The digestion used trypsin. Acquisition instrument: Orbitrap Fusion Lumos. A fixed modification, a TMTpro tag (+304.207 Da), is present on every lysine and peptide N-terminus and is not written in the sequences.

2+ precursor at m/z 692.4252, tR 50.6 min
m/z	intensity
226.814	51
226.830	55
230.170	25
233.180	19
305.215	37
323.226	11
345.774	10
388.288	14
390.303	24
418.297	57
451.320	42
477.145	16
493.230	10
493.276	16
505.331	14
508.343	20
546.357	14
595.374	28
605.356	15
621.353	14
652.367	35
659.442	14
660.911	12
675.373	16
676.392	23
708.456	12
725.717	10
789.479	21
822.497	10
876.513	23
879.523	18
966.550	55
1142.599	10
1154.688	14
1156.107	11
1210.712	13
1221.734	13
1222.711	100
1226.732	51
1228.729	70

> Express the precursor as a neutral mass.
Result 1382.836 Da; calc: (m/z − 1.00728) × 2.

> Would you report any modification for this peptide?
No reportable modification.

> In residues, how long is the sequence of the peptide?
Peptide length = 8 residues.

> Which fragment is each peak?
451.320 is y(1), 508.343 is y(2), 595.374 is y(3), 708.456 is y(4), 822.497 is y(5), 879.523 is y(6), 966.550 is y(7), 418.297 is b(1), 505.331 is b(2), 676.392 is b(4), 789.479 is b(5), 876.513 is b(6), 390.303 is a(1), 305.215 is intact tag

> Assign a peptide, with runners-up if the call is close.
ISGNISGK - 99%

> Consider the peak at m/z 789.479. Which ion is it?
The peak at m/z 789.479 belongs to b(5), i.e. the first 5 residues (ISGNI), charge 1+.